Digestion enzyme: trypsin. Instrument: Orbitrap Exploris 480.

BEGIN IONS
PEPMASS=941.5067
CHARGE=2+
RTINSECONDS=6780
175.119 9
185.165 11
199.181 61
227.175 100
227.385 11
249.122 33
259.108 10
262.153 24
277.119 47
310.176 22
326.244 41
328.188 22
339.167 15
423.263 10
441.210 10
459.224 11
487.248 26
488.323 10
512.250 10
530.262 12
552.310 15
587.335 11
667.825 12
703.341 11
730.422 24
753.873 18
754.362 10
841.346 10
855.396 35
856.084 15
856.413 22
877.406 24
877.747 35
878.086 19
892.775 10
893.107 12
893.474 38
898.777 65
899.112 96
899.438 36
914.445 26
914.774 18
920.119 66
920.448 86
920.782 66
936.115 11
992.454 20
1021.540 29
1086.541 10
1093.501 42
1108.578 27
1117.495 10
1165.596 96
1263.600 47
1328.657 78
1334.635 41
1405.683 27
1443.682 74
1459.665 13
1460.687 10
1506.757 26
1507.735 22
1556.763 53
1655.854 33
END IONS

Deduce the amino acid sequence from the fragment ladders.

The neutral mass calculated from the precursor m/z 941.5067 and charge 2+ is 1880.999 Da.

Series: y; read from: C-terminus; start: water plus a proton (19.018):
y1 175.119: +156.101 = R
y2 262.153: +87.034 = S
y4 488.323: +226.170 = a mass that would fit L/I + L/I
y6 730.422: +242.099 = a gap that could be N + Q
y7 893.474: +163.052 = Y
y8 1021.540: +128.066 = Q
y9 1108.578: +87.038 = S
y10 1165.596: +57.018 = G
y11 1328.657: +163.061 = Y
y12 1443.682: +115.025 = D
y13 1556.763: +113.081 = L/I
MH+ exceeds the last y ion by 325.24, corresponding to a gap (residues unknown)

b series read N-terminus first; origin at a proton (1.007):
b2 227.175: +226.168 = a mass that would fit L/I + L/I
b3 326.244: +99.069 = V

These steps get as far as [226.168]VLDYGSQY[242.099][226.170]SR, leaving the gaps open. Leu and Ile weigh the same, so both are written L.

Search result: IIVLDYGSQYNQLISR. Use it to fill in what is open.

II accounts for the 226.168 gap (calc. 226.168).
NQ accounts for the 242.099 gap (calc. 242.102).
LI accounts for the 226.170 gap (calc. 226.168).
Calculated mass 1881.000 Da; observed 1880.999 Da.

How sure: high, 99%
Interpreted peaks: y1 (175.119); y2 (262.153); y4 (488.323); y6 (730.422); y7 (893.474); y8 (1021.540); y9 (1108.578); y10 (1165.596); y11 (1328.657); y12 (1443.682); y13 (1556.763); y14 (1655.854); b2 (227.175); b3 (326.244); a2 (199.181); int VLD (328.188)